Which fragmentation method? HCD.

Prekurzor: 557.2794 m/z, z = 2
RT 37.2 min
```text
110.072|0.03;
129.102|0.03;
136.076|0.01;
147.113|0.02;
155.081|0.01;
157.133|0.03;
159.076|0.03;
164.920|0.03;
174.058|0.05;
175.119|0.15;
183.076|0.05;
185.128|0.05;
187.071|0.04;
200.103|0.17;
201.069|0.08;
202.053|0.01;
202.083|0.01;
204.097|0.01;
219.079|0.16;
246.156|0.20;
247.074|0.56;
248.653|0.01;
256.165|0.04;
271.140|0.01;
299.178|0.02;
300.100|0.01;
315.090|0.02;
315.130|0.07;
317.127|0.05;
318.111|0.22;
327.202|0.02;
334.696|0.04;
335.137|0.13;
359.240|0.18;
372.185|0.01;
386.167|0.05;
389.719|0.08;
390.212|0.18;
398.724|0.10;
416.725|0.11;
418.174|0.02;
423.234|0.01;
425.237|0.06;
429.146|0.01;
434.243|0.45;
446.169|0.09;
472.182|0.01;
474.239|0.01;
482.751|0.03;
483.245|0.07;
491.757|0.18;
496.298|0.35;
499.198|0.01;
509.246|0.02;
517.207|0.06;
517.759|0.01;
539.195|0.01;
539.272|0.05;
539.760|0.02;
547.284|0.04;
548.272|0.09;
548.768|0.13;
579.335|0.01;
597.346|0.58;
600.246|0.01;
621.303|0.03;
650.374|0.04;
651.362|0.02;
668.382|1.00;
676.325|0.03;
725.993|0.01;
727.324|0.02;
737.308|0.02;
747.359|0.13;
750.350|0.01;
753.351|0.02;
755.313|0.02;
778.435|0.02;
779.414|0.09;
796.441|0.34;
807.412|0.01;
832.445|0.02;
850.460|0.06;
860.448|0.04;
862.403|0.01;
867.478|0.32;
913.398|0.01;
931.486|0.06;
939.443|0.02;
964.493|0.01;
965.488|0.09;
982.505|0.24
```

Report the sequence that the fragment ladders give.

Precursor m/z 557.2794 at 2+ works out to 1112.544 Da neutral mass.

y ladder from the C-terminus, baseline water + proton = 19.018:
y1 175.119: +156.101 = R
y2 246.156: +71.037 = A
y3 359.240: +113.084 = L/I
y4 496.298: +137.058 = H
y5 597.346: +101.048 = T
y6 668.382: +71.036 = A
y7 796.441: +128.059 = Q
y8 867.478: +71.037 = A
y9 982.505: +115.027 = D
From the end of the y ladder to the whole peptide (MH+): 131.05 = M

The b ladder begins at 1.007 (a proton) and is read from the N-terminus:
b2 247.074: +246.067 = perhaps D + M (order unknown)
b3 318.111: +71.037 = A
b4 446.169: +128.058 = Q
b5 517.207: +71.038 = A
b7 755.313: +238.106 = perhaps H + T (order unknown)
Spacing between the final b ion and MH+ minus water: 340.23 = an open gap

The match is MDAQATHLAR (calculated mass 1112.540 Da). The ladders do not distinguish L from I.

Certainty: 0.99
Fragment ions: 110.072 H immonium, 157.133 int(LA-28), 159.076 int(DA-28), 175.119 y1, 185.128 int(LA), 187.071 int(DA), 200.103 int(AQ), 219.079 a2, 246.156 y2, 247.074 b2, 271.140 int(AQA), 299.178 y5(2+), 300.100 b3-18, 315.130 int(DAQ), 318.111 b3, 334.696 y6(2+), 359.240 y3, 372.185 int(AQAT), 386.167 int(DAQA), 389.719 y7-18(2+), 390.212 y7-17(2+), 398.724 y7(2+), 418.174 a4, 423.234 int(ATHL), 425.237 y8-18(2+), 429.146 b4-17, 434.243 y8(2+), 446.169 b4, 482.751 y9-18(2+), 483.245 y9-17(2+), 491.757 y9(2+), 496.298 y4, 499.198 b5-18, 517.207 b5, 548.272 precursor-18(2+), 548.768 precursor-17(2+), 579.335 y5-18, 597.346 y5, 600.246 b6-18, 650.374 y6-18, 651.362 y6-17, 668.382 y6, 737.308 b7-18, 755.313 b7, 778.435 y7-18, 779.414 y7-17, 796.441 y7, 850.460 y8-17, 867.478 y8, 964.493 y9-18, 982.505 y9